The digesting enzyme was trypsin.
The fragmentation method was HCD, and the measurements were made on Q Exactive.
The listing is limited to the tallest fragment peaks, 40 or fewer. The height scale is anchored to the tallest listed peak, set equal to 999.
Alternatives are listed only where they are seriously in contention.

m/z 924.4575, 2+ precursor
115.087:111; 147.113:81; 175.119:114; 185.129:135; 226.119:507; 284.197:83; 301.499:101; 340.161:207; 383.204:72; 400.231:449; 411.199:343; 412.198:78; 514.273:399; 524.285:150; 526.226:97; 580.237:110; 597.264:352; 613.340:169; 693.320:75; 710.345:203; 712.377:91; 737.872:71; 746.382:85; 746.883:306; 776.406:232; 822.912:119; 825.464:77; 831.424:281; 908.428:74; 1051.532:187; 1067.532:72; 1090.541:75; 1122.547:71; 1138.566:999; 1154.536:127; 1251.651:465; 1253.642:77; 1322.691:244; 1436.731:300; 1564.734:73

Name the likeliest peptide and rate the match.
#1 ADPQNAISQFYVNPQR | 0.99

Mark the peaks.
175.119 = y1, 185.129 = int. AI, 226.119 = int. PQ, 340.161 = int. PQN, 383.204 = y3-NH3, 400.231 = y3, 411.199 = int. PQNA, 514.273 = y4, 524.285 = int. PQNAI, 526.226 = b5, 580.237 = b6-NH3, 597.264 = b6, 613.340 = y5, 693.320 = b7-NH3, 710.345 = b7, 776.406 = y6, 822.912 = y14-NH3^2, 831.424 = y14^2, 1051.532 = y8, 1138.566 = y9, 1251.651 = y10, 1322.691 = y11, 1436.731 = y12

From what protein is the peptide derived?
Myocardin related transcription factor B (MKL2, A0A8V0ZEV2, Gallus gallus), residues 692 to 707.

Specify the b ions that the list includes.
b5, b6 and b7.

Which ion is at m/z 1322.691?
The peak at m/z 1322.691 belongs to y11, i.e. the last 11 residues (AISQFYVNPQR), charge 1+.

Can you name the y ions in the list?
y1, y3, y4, y5, y6, y8, y9, y10, y11, y12 and y14.